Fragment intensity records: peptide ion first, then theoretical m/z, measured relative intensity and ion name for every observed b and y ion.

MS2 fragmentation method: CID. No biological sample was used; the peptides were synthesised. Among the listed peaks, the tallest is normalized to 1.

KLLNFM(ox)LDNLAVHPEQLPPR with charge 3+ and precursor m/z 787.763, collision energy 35
	242.186[0.022] "b2+"
	272.172[0.022] "y2+"
	355.270[0.067] "b3+"
	369.224[0.124] "y3+"
	370.208[0.034] "y6++"
	382.212[0.022] "b6++"
	418.735[0.034] "y7++"
	438.754[0.022] "b7++"
	469.313[0.022] "b4+"
	482.309[0.056] "y4+"
	487.264[0.169] "y8++"
	496.268[0.022] "b8++"
	553.289[0.034] "b9++"
	572.317[0.101] "y10++"
	609.831[0.146] "b10++"
	610.367[0.101] "y5+"
	616.382[0.056] "b5+"
	628.859[0.101] "y11++"
	645.350[0.101] "b11++"
	685.881[0.292] "y12++"
	694.884[0.045] "b12++"
	739.410[0.079] "y6+"
	743.394[0.494] "y13++"
	763.417[0.303] "b6+"
	799.936[0.056] "y14++"
	811.940[0.022] "b14++"
	836.462[1.000] "y7+"
	873.454[0.202] "y15++"
	876.501[0.101] "b7+"
	946.988[0.079] "y16++"
	973.521[0.337] "y8+"
	991.528[0.112] "b8+"
	997.032[0.202] "b17++"
	1004.009[0.202] "y17++"
	1045.559[0.056] "b18++"
	1060.552[0.247] "y18++"
	1072.590[0.124] "y9+"
	1094.085[0.067] "b19++"
	1105.571[0.056] "b9+"
	1117.094[0.067] "y19++"
	1143.627[0.079] "y10+"
	1218.655[0.022] "b10+"
	1256.711[0.090] "y11+"
	1289.692[0.045] "b11+"
	1388.761[0.135] "b12+"
	1525.820[0.034] "b13+"

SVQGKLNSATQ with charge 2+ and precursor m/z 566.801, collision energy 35
	187.108[0.055] "b2+"
	248.124[0.192] "y2+"
	315.166[0.082] "b3+"
	319.161[0.041] "y3+"
	406.193[0.096] "y4+"
	407.725[0.027] "b8++"
	473.751[1.000] "y9++"
	493.767[0.041] "b10++"
	500.283[0.068] "b5+"
	520.236[0.082] "y5+"
	523.285[0.027] "y10++"
	613.367[0.096] "b6+"
	633.320[0.055] "y6+"
	727.410[0.164] "b7+"
	761.415[0.041] "y7+"
	814.442[0.068] "b8+"
	818.437[0.260] "y8+"
	885.479[0.274] "b9+"
	946.495[0.123] "y9+"
	986.527[0.343] "b10+"

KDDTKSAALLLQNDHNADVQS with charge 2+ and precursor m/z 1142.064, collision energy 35
	359.156[0.050] "b3+"
	460.204[0.010] "b4+"
	519.241[0.020] "y5+"
	564.239[0.010] "y10++"
	588.299[0.180] "b5+"
	633.284[0.040] "y6+"
	642.862[0.020] "b12++"
	675.331[0.020] "b6+"
	677.323[0.010] "y12++"
	699.883[0.020] "b13++"
	746.368[0.080] "b7+"
	757.396[0.020] "b14++"
	769.384[0.020] "y14++"
	770.343[0.450] "y7+"
	817.405[0.200] "b8+"
	882.947[0.070] "b16++"
	885.370[0.120] "y8+"
	912.466[0.070] "y17++"
	918.466[0.140] "b17++"
	930.489[0.440] "b9+"
	962.990[0.370] "y18++"
	975.979[1.000] "b18++"
	999.413[0.220] "y9+"
	1020.503[0.310] "y19++"
	1025.514[0.540] "b19++"
	1043.573[0.620] "b10+"
	1078.017[0.410] "y20++"
	1089.543[0.970] "b20++"
	1127.471[0.130] "y10+"
	1156.657[0.330] "b11+"
	1240.555[0.500] "y11+"
	1284.716[0.230] "b12+"
	1353.639[0.290] "y12+"
	1398.759[0.080] "b13+"
	1466.723[0.230] "y13+"
	1513.786[0.510] "b14+"
	1537.760[0.170] "y14+"
	1608.798[0.090] "y15+"
	1650.845[0.090] "b15+"
	1695.830[0.150] "y16+"
	1764.887[0.030] "b16+"
	1924.972[0.130] "y18+"
	1950.952[0.030] "b18+"

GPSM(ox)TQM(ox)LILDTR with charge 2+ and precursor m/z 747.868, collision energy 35
	276.167[1.000] "y2+"
	389.149[0.057] "b4+"
	391.194[0.415] "y3+"
	490.197[0.038] "b5+"
	504.278[0.906] "y4+"
	617.362[0.396] "y5+"
	618.255[0.245] "b6+"
	627.315[0.132] "y10++"
	670.831[0.094] "y11++"
	719.357[0.113] "y12++"
	730.446[0.528] "y6+"
	765.291[0.019] "b7+"
	877.481[0.283] "y7+"
	878.375[0.226] "b8+"
	991.459[0.472] "b9+"
	1005.540[0.245] "y8+"
	1104.543[0.302] "b10+"
	1106.587[0.340] "y9+"
	1219.570[0.566] "b11+"
	1253.623[0.038] "y10+"
	1320.617[0.038] "b12+"
	1340.655[0.076] "y11+"